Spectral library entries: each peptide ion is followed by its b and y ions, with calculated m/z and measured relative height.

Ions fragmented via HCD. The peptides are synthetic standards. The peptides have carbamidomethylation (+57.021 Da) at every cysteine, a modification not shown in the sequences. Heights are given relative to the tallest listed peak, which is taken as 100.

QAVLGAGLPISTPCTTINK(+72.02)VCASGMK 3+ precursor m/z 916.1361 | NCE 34
[147.113,21%] (y1)
[200.103,33%] (b2)
[278.153,8%] (y2)
[299.171,88%] (b3)
[335.175,28%] (y3)
[412.255,32%] (b4)
[422.207,47%] (y4)
[469.277,9%] (b5)
[493.244,31%] (y5)
[540.314,26%] (b6)
[597.336,47%] (b7)
[710.420,100%] (b8)
[920.556,14%] (b10)
[1108.636,11%] (b12)

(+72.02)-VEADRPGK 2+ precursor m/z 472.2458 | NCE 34
[147.113,17%] (y1)
[172.097,32%] (b1)
[204.134,4%] (y2)
[229.148,4%] (y4(2+))
[301.139,16%] (b2)
[301.187,16%] (y3)
[322.180,7%] (y6(2+))
[386.701,8%] (y7(2+))
[399.193,2%] (b7(2+))
[457.288,24%] (y4)
[572.315,28%] (y5)
[643.305,4%] (b5)
[643.352,82%] (y6)
[772.395,100%] (y7)
[797.379,2%] (b7)

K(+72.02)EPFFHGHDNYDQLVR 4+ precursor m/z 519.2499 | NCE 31
[175.119,100%] (y1)
[274.187,56%] (y2)
[330.166,85%] (b2)
[387.271,82%] (y3)
[389.845,6%] (b9(3+))
[397.214,5%] (y6(2+))
[406.195,4%] (y10(3+))
[427.219,4%] (b3)
[427.860,38%] (b10(3+))
[429.711,6%] (b6(2+))
[482.214,11%] (b11(3+))
[515.330,100%] (y4)
[520.557,13%] (b12(3+))
[526.751,7%] (b8(2+))
[574.287,15%] (b4)
[582.278,34%] (y14(3+))
[584.265,19%] (b9(2+))
[625.292,4%] (y15(3+))
[630.357,51%] (y5)
[641.286,21%] (b10(2+))
[677.318,19%] (y11(2+))
[721.356,8%] (b5)
[750.853,11%] (y12(2+))
[793.420,13%] (y6)
[844.360,6%] (b13(2+))
[900.902,5%] (b14(2+))
[915.436,1%] (b7)
[1167.522,2%] (b9)
[1216.571,3%] (y10)

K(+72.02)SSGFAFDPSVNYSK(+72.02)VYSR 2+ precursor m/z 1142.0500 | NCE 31
[175.119,13%] (y1)
[262.151,9%] (y2)
[288.155,15%] (b2)
[375.187,19%] (b3)
[425.214,29%] (y3)
[524.283,18%] (y4)
[579.277,18%] (b5)
[650.314,12%] (b6)
[724.399,7%] (y5)
[797.383,6%] (b7)
[811.431,15%] (y6)
[912.410,17%] (b8)
[954.960,1%] (y16(2+))
[974.494,12%] (y7)
[1009.463,1%] (b9)
[1011.478,1%] (b17(2+))
[1041.992,1%] (y18(2+))
[1088.537,22%] (y8)
[1096.495,1%] (b10)
[1187.605,8%] (y9)
[1274.638,5%] (y10)
[1371.690,100%] (y11)
[1472.669,1%] (b13)
[1486.717,27%] (y12)
[1559.701,1%] (b14)
[1633.786,18%] (y13)
[1704.823,8%] (y14)
[1851.891,1%] (y15)
[1858.886,2%] (b16)
[1908.913,4%] (y16)

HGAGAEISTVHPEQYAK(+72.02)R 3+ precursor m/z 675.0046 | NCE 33
[175.119,28%] (y1)
[195.088,24%] (b2)
[266.125,5%] (b3)
[323.146,3%] (b4)
[394.183,3%] (b5)
[446.272,4%] (y3)
[482.248,17%] (y7(2+))
[523.226,7%] (b6)
[530.762,10%] (b11(2+))
[550.778,10%] (y8(2+))
[609.336,5%] (y4)
[636.310,7%] (b7)
[643.810,2%] (b13(2+))
[694.352,7%] (y11(2+))
[707.839,2%] (b14(2+))
[737.394,12%] (y5)
[750.894,5%] (y12(2+))
[789.371,2%] (b15(2+))
[824.390,7%] (b9)
[824.889,2%] (b16(2+))
[866.437,11%] (y6)
[879.444,9%] (y15(2+))
[914.963,7%] (y16(2+))
[923.458,26%] (b10)
[943.474,14%] (y17(2+))
[963.489,100%] (y7)
[1060.517,5%] (b11)
[1100.548,21%] (y8)
[1199.617,3%] (y9)
[1300.664,3%] (y10)
[1387.696,10%] (y11)

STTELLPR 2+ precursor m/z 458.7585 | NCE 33
[175.119,29%] (y1)
[189.087,21%] (b2)
[272.172,39%] (y2)
[290.135,1%] (b3)
[364.719,1%] (y6(2+))
[385.256,44%] (y3)
[419.177,2%] (b4)
[498.340,100%] (y4)
[627.382,65%] (y5)
[728.430,98%] (y6)
[829.478,2%] (y7)

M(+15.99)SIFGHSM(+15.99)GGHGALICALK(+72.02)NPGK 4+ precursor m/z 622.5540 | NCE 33
[147.113,16%] (y1)
[204.134,15%] (y2)
[235.075,19%] (b2)
[301.187,100%] (y3)
[308.177,3%] (y5(2+))
[345.157,12%] (b6(2+))
[348.159,19%] (b3)
[364.719,10%] (y6(2+))
[411.171,10%] (b12(3+))
[415.230,42%] (y4)
[434.850,27%] (b13(3+))
[472.545,12%] (b14(3+))
[495.227,3%] (b4)
[552.249,3%] (b5)
[587.742,7%] (b11(2+))
[615.346,70%] (y5)
[616.253,32%] (b12(2+))
[651.771,78%] (b13(2+))
[708.313,73%] (b14(2+))
[728.430,52%] (y6)
[764.855,21%] (b15(2+))
[799.467,60%] (y7)
[899.951,4%] (y17(2+))

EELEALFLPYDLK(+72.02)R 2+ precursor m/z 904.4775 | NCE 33
[175.119,12%] (y1)
[259.092,20%] (b2)
[372.177,11%] (b3)
[375.235,3%] (y2)
[488.319,19%] (y3)
[501.219,4%] (b4)
[572.256,8%] (b5)
[603.346,2%] (y4)
[685.340,5%] (b6)
[766.409,3%] (y5)
[832.409,3%] (b7)
[863.462,100%] (y6)
[945.493,1%] (b8)
[976.546,45%] (y7)
[1123.615,65%] (y8)
[1236.699,28%] (y9)
[1307.736,22%] (y10)
[1436.778,10%] (y11)
[1549.862,2%] (y12)

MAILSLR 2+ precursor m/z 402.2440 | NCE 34
[175.119,39%] (y1)
[203.085,19%] (b2)
[244.663,1%] (y4(2+))
[288.203,21%] (y2)
[301.205,4%] (y5(2+))
[316.169,1%] (b3)
[488.319,63%] (y4)
[601.403,86%] (y5)
[672.440,100%] (y6)

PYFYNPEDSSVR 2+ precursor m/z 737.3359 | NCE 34
[175.119,26%] (y1)
[261.123,73%] (b2)
[274.187,2%] (y2)
[361.219,2%] (y3)
[395.190,4%] (y7(2+))
[408.192,25%] (b3)
[448.251,38%] (y4)
[452.212,3%] (y8(2+))
[563.278,10%] (y5)
[571.255,4%] (b4)
[685.298,2%] (b5)
[692.321,5%] (y6)
[789.374,100%] (y7)
[903.417,40%] (y8)
[1066.480,44%] (y9)
[1213.548,62%] (y10)
[1376.612,15%] (y11)